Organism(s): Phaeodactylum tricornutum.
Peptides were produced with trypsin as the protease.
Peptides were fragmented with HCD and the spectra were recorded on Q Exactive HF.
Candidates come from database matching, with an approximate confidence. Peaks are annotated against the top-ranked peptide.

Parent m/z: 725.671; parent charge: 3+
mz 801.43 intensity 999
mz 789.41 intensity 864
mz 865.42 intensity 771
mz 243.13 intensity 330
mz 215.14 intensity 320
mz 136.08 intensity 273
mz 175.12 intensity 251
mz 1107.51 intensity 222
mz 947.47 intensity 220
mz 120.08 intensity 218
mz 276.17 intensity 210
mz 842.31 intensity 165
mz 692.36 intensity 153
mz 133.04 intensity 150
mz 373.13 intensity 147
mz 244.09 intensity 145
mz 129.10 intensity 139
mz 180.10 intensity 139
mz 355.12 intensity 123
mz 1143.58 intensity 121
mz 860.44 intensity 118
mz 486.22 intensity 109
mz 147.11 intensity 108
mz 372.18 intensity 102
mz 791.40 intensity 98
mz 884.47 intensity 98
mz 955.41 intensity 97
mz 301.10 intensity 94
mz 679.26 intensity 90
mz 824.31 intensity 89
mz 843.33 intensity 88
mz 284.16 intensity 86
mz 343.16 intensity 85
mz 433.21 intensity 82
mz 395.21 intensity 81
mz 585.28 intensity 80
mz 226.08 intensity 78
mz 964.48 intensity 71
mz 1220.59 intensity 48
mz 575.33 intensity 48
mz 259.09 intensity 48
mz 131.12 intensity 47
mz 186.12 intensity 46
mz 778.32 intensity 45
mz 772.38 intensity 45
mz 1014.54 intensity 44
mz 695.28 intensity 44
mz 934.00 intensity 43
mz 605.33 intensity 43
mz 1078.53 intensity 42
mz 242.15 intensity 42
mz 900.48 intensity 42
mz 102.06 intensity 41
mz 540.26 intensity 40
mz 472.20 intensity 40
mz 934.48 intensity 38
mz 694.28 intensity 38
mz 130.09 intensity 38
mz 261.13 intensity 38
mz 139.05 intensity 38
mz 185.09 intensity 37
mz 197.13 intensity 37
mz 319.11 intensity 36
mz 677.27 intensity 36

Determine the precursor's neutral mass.
With 1.00728 as the proton mass, (m/z − 1.00728) × 3 = 2173.991 Da.

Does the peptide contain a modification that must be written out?
Yes - oxidation on M2 and carbamidomethylation on C10.

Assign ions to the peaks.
{"789.41": "y7", "136.08": "imm. Y", "175.12": "y1", "1107.51": "y10", "947.47": "y9", "276.17": "y2", "842.31": "b7", "692.36": "y6", "133.04": "imm. C(cam)", "860.44": "y8", "955.41": "b8", "301.10": "int(C[Carbamidomethyl]SA-H2O)", "679.26": "b6", "824.31": "b7-H2O", "284.16": "b3-CH4SO", "343.16": "int(SAPS)", "395.21": "y7^2", "1220.59": "y11", "778.32": "b7-CH4SO", "772.38": "y7-NH3", "605.33": "y5", "102.06": "imm. E", "261.13": "b2", "197.13": "b2-CH4SO", "319.11": "int(C[Carbamidomethyl]SA)"}

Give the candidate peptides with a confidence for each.
LM[Oxidation]SESDYIIC[Carbamidomethyl]SAPSTVETR
Confidence in the match: near certain, 99%

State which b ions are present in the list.
b2, b6, b7 and b8.